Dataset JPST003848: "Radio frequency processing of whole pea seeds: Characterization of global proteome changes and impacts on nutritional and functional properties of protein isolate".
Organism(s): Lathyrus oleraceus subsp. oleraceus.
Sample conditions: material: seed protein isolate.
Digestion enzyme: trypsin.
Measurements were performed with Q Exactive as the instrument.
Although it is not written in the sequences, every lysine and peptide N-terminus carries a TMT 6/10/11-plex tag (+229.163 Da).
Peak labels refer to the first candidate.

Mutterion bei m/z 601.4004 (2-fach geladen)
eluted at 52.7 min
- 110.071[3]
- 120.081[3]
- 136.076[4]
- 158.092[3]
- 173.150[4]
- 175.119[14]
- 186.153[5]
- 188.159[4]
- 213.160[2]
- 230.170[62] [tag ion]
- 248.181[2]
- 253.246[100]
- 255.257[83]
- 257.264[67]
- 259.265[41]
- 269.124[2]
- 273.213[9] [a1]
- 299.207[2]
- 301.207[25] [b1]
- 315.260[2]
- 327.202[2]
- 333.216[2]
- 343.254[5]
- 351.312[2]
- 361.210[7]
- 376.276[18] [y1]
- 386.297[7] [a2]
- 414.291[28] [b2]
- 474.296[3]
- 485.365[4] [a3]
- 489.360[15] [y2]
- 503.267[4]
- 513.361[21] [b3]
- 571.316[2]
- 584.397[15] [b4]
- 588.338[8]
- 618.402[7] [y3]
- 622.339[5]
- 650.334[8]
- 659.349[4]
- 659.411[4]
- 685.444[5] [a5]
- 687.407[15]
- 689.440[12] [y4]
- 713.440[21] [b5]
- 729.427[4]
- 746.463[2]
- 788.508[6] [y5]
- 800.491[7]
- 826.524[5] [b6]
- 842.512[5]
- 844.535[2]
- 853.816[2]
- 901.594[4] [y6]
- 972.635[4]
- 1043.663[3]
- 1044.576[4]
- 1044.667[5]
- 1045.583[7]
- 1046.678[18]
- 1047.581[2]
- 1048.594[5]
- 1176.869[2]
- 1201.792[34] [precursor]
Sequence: ALVAELK - 0.99
Formula: C50[13C]8H102N10[15N]2O14; Calculated mass: 1200.7848 Da; Precursor mass error: +1.2 ppm; Bonds covered: 6 of 6; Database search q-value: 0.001; Order not fixed by the main ion series: none
Probable co-eluting peptide: MIGGVLVER/2 at m/z 601.86, with y1 175.119, b2 474.296, b4 588.338, b5 687.407, y7 729.427, b6 800.491, y8 842.512